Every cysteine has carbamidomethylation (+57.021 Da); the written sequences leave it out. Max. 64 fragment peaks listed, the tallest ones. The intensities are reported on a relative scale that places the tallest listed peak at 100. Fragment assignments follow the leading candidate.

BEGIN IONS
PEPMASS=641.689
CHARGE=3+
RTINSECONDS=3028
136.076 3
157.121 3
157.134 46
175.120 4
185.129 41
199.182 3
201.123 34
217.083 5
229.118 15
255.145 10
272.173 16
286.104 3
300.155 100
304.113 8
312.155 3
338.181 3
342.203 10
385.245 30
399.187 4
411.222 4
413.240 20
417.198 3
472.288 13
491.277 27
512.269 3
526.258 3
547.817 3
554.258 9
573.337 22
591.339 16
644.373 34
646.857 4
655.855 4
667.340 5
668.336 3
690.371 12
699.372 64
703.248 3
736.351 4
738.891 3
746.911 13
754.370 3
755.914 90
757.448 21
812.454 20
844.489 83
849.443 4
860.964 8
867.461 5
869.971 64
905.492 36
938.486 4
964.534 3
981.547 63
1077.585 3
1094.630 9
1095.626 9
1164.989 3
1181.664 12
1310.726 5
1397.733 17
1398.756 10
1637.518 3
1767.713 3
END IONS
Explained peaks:
175.120 y1
272.173 y2
472.288 y4
573.337 y5
644.373 y6
757.448 y7
844.489 y8
981.547 y9
491.277 y9++
1094.630 y10
547.817 y10++
1181.664 y11
591.339 y11++
655.855 y12++
1397.733 y13
699.372 y13++
755.914 y14++
812.454 y15++
869.971 y16++
905.492 y17++
185.129 b2
300.155 b3
413.240 b4
255.145 y2-NH3
646.857 y12-H2O++
690.371 y13-H2O++
746.911 y14-H2O++
860.964 y16-H2O++
157.134 a2
385.245 a4
201.123 internal LS
217.083 internal SE
229.118 internal DI
286.104 internal SES-H2O
304.113 internal SES
338.181 internal SLH
342.203 internal DIL
417.198 internal LSES
1095.626 y10 isotope
Candidate sequences:
  LADILSESLHSLATSLPR	very high
PTMs: none; Theoretical neutral mass: 1922.0473 Da; Backbone bonds with an ion: 16 of 17; Protein: TELO2-interacting protein 1 homolog (TTI1, O43156); Protein positions: 370-387; Organism: Homo sapiens; Stretches of unproven order: S15-L16

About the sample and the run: The sample was sourced from Homo sapiens. Conditions of this sample: run type: fraction series; strain: Hep3B; material: cells; health: hepatocellular carcinoma; method: Q Exactive, data-dependent LC-MS/MS; fraction: fraction 20. Tandem mass spectra were obtained by HCD.